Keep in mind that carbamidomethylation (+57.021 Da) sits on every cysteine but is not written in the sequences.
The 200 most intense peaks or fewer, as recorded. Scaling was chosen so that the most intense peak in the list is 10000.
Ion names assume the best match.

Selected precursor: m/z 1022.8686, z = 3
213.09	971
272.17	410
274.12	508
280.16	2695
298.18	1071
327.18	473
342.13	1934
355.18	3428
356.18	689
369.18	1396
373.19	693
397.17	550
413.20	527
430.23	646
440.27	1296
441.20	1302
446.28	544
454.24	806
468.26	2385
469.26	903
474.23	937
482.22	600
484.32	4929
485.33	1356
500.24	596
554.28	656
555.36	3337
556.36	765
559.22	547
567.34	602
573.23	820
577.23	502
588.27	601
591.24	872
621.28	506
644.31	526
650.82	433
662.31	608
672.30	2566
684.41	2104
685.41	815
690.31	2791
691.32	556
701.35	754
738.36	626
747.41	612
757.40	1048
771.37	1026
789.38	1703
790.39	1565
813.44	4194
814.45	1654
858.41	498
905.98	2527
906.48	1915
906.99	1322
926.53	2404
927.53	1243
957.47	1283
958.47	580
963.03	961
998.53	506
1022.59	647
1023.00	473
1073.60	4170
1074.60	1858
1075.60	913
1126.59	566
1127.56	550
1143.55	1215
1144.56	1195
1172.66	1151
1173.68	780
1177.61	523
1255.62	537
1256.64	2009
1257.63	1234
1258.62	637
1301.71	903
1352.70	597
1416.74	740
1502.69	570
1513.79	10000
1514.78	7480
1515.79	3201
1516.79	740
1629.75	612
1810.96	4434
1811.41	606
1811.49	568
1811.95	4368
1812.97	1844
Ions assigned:
ion	m/z
y4	484.32
y5	555.36
y6	684.41
y7	813.44
y8	926.53
y9	1073.60
y10	1172.66
y11	1301.71
y12	1416.74
y13	1513.79
y13^2+	757.40
y16	1810.96
y16^2+	905.98
b5	577.23
b6	690.31
b7	789.38
b9	957.47
b10	1143.55
b11	1256.64
b5-18	559.22
b6-18	672.30
b7-18	771.37
a6	662.31
int PD	213.09
int CI	274.12
int LPS-18	280.16
int LPS	298.18
int PDE	342.13
int PAW	355.18
int CIV	373.19
int SLPD	413.20
int PDEV	441.20
int VPAW	454.24
int PAWL	468.26
int TCIV	474.23
int PDEVF	588.27
int PDEVFL	701.35
int PAW M+1	356.18
int PAWL M+1	469.26
y4 M+1	485.33
y5 M+1	556.36
y6 M+1	685.41
b6 M+1	691.32
b7 M+1	790.39
y7 M+1	814.45
y16^2+ M+1	906.48
y16^2+ M+2	906.99
y8 M+1	927.53
b9 M+1	958.47
y9 M+1	1074.60
y9 M+2	1075.60
b10 M+1	1144.56
y10 M+1	1173.68
b11 M+1	1257.63
b11 M+2	1258.62
y13 M+1	1514.78
y13 M+2	1515.79
y13 M+3	1516.79
y16 M+1	1811.95
y16 M+2	1812.97
Rank 1: VSETCIVPAWLPSLPDEVFLEEAPLVR (0.99)
Monoisotopic mass: 3065.5784 Da
Cleavages seen: 16 of 26
From protein: Protein Shroom1 (SHROOM1, Q2M3G4)
Protein's organism: Homo sapiens
Order not fixed by the main ion series: V1-C5, P8-A9, P12-L14, P24-R27

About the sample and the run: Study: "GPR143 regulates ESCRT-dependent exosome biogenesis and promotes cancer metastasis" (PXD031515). Sample origin: Homo sapiens. Measurements were performed with Q Exactive as the instrument.